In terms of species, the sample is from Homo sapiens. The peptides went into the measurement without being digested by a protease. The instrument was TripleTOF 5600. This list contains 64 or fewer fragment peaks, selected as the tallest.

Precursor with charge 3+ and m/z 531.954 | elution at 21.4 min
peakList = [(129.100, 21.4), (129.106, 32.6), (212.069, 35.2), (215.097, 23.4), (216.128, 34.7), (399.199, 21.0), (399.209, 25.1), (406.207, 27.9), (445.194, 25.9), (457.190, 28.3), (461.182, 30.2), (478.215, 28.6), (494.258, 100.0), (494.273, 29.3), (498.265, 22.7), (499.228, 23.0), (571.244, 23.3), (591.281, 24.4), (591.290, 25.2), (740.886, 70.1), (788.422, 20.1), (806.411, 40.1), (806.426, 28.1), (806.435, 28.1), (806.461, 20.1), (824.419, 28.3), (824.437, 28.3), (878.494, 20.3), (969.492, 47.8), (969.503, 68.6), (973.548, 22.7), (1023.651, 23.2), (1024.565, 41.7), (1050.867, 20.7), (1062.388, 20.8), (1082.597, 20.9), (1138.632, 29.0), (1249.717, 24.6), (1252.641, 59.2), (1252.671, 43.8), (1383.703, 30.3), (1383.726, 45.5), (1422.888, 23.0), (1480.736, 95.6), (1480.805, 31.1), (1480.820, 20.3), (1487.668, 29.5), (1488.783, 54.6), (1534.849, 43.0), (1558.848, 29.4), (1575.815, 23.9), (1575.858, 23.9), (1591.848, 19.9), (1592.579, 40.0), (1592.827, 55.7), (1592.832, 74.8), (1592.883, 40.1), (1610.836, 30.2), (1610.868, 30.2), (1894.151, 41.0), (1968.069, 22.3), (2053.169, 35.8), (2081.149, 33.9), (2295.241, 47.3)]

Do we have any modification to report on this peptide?
None.

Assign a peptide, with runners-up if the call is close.
IPMGLLYSKINNCK
Posterior probability: 0.99

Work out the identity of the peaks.
399.209: b4
461.182: y4-NH3
478.215: y4
494.258: y13(3+)
494.273: b5-H2O
591.290: y5
740.886: y13(2+)
788.422: b7
806.426: y7
969.492: y8
1252.671: y11
1383.703: y12
1480.736: y13